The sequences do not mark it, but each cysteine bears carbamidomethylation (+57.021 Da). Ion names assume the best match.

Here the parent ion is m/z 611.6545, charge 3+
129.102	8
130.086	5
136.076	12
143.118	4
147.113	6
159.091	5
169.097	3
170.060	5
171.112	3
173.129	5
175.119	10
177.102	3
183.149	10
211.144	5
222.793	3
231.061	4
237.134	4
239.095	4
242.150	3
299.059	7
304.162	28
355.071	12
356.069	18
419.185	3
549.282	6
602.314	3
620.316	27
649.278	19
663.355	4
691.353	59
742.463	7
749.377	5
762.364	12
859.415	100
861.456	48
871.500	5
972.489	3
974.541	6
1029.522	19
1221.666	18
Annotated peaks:
m/z 175.119: y1
m/z 304.162: y2
m/z 419.185: y3
m/z 649.278: y5
m/z 762.364: y6
m/z 859.415: y7
m/z 1029.522: y9
m/z 237.134: b2
m/z 549.282: b6
m/z 620.316: b7
m/z 691.353: b8
m/z 861.456: b10
m/z 974.541: b11
m/z 663.355: a8
m/z 143.118: int IG-CO
m/z 169.097: int PA
m/z 171.112: int IG
m/z 183.149: int IP-CO
m/z 211.144: int IP
m/z 242.150: int AIG
Shortlist: {"HVSPAGAAIGIPLTEDER": "secure"}
PTMs: none | Chemical formula: C79H129N23O27 | Calculated mass: 1831.9428 Da | Bonds covered: 12 of 17 | Protein: MGS-like domain-containing protein (BJF96_g4752, A0A2J8CVR0) | Residues: 265-282 | Taxon: Verticillium dahliae | Observed mass: 1831.942 Da | Residues the ladder does not order: H1-V2, S3-G6, T14-E15

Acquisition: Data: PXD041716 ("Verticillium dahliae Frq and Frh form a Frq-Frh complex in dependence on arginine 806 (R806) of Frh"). The sample originates from Verticillium dahliae JR2. Conditions of this sample: strain: JR2; material: mycelium; medium: simulated xylem medium; time: 2 days; extract: GFP pull-down eluate. The protease here was trypsin. Tandem mass spectra were obtained on Q Exactive HF. Note that fragments of known charge are reported as if singly charged.